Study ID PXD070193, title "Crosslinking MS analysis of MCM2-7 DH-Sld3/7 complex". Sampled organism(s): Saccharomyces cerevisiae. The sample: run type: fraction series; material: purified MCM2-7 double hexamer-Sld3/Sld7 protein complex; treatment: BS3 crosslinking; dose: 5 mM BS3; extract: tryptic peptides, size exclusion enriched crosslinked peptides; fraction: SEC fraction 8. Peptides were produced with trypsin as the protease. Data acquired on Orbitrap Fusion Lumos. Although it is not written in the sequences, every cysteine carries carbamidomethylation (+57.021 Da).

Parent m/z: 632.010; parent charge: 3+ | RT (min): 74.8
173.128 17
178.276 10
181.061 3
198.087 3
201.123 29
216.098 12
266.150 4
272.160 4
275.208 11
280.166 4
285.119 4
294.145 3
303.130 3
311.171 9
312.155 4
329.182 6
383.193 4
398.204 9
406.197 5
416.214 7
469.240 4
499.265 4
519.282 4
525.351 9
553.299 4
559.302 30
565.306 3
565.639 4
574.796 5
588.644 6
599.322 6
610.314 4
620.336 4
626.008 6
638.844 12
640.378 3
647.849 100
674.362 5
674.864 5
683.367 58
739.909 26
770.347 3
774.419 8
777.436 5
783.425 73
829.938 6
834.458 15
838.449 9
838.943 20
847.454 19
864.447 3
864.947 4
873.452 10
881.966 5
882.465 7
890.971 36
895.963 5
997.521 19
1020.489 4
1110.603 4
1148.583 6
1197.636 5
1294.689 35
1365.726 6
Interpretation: LSQSLAPSIYGHDHIKK (prob. 0.99)
Modified residues: none
Chemical formula: C85H136N24O25
Protein: DNA replication licensing factor MCM3 (MCM3, P24279)
Residues: 363-379
Protein's organism: Saccharomyces cerevisiae
Order not shown by the fragments: H14-I15
Peaks accounted for: y11++ at 647.849, y14++ at 783.425, y12++ at 683.367, y16++ at 890.971, y11 at 1294.689, b2 at 201.123, y13++ at 739.909, y15-NH3++ at 838.943, y8 at 997.521, y15++ at 847.454, a2 at 173.128, y7 at 834.458, y11-H2O++ at 638.844, internal SQ at 216.098, y2 at 275.208, y15-H2O++ at 838.449, b4-H2O at 398.204, b3-H2O at 311.171, y4 at 525.351, y14-H2O++ at 774.419, y16-NH3++ at 882.465, b4 at 416.214, b3 at 329.182, y10++ at 599.322, precursor-H2O+++ at 626.008, y12 at 1365.726, y12-H2O++ M+1 at 674.864, y16-H2O++ at 881.966, y12-H2O++ at 674.362, y10 at 1197.636, y6 at 777.436, b3-NH3 at 312.155, y15+++ M+1 at 565.639, internal SLA at 272.160, internal SQS-H2O at 285.119, y8++ at 499.265, y9 at 1110.603, y5 at 640.378, internal SQ-H2O at 198.087, y15+++ at 565.306, internal SQS at 303.130